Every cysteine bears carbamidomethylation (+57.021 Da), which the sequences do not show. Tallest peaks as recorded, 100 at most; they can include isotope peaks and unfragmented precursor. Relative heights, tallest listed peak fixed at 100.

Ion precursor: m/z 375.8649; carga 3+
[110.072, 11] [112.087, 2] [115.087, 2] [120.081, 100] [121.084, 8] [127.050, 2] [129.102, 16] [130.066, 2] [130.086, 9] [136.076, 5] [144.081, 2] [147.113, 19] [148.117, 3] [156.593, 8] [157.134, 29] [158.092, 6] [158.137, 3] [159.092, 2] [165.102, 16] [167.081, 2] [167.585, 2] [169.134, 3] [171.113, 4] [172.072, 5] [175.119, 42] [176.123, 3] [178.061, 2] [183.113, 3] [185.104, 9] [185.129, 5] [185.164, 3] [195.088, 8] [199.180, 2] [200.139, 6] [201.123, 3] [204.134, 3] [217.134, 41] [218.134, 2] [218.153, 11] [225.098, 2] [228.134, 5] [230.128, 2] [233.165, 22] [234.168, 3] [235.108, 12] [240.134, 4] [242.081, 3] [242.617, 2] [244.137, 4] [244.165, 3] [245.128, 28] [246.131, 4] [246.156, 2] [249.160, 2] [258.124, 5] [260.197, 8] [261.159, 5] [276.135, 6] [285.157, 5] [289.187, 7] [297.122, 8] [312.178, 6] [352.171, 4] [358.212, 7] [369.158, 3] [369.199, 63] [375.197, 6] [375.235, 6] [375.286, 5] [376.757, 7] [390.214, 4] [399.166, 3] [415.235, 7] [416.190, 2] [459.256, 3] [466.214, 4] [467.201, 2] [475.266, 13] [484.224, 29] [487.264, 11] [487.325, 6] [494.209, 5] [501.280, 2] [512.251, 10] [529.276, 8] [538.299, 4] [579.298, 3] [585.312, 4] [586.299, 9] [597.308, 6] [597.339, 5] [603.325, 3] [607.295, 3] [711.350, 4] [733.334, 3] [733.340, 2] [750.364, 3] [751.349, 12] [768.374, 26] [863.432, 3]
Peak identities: [(110.07, "imm(H)"), (112.09, "imm(R-NH3)"), (120.08, "imm(F)"), (121.08, "imm(F) isotope"), (156.59, "y2²⁺"), (158.09, "y1-NH3"), (171.11, "internal-IG"), (172.07, "internal-GN"), (175.12, "y1"), (176.12, "y1 isotope"), (185.10, "y3²⁺"), (195.09, "internal-GH"), (200.14, "internal-NL-CO"), (217.13, "a2"), (228.13, "internal-NL"), (233.17, "internal-FI-CO"), (234.17, "internal-FI-CO isotope"), (242.62, "y4²⁺"), (245.13, "b2"), (246.13, "b2 isotope"), (261.16, "internal-FI"), (285.16, "internal-IGN"), (312.18, "y2"), (352.17, "y3-NH3"), (358.21, "b3"), (369.20, "y3"), (415.24, "b4"), (466.21, "y4-H2O"), (467.20, "y4-NH3"), (484.22, "y4"), (501.28, "a5"), (512.25, "b5-NH3"), (529.28, "b5"), (579.30, "y5-H2O"), (597.31, "y5"), (711.35, "y6"), (750.36, "y7-H2O"), (751.35, "y7-NH3"), (768.37, "y7")]
Ranking:
#1 PFIGNLDGHR | 99%
Mods: none
Elemental formula: C50H76N16O14
Calculated mass: 1124.5727 Da
Matched intensity: 61%
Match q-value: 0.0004
Measured neutral mass: 1124.573 Da

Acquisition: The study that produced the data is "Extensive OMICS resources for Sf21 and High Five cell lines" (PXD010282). Organisms in this study: Spodoptera frugiperda and Trichoplusia ni. The sample: strain: Sf21; material: cells; extract: tryptic peptides, high pH reversed-phase prefractionated; method: MaxQuant Andromeda peak list, HCD FTMS. Proteins were digested with trypsin. The software merged each recognised isotope cluster into one peak at charge 1.